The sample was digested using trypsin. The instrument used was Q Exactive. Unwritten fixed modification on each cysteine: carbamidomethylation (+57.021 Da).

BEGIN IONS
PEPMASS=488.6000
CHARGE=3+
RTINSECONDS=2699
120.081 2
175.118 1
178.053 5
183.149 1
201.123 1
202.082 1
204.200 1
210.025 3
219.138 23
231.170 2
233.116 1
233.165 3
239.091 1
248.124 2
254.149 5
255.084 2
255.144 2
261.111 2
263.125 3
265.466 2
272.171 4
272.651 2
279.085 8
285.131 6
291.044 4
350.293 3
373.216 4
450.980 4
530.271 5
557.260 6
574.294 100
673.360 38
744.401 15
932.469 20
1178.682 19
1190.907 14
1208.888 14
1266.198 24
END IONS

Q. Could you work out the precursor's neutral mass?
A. 1462.778 Da, the result of (m/z minus 1.00728) times 3.

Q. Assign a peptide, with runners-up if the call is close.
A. ASLFLTSAVSNTPR
Confidence in the match: secure
Next best: none found

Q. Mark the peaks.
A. y1 at 175.118; y2 at 272.171; y3 at 373.216; y5 at 574.294; y6 at 673.360; y7 at 744.401; y9 at 932.469; y2-NH3 at 255.144; y5-NH3 at 557.260; b3-H2O at 254.149; internal SL at 201.123; internal SN at 202.082; immonium F at 120.081

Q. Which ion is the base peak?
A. The ion at m/z 574.294 is y5, corresponding to the last 5 residues (SNTPR), charge 1+.

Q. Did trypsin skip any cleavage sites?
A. None present.

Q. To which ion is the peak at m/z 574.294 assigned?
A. m/z 574.294 is identified as y5, representing the last 5 residues (SNTPR), charge 1+.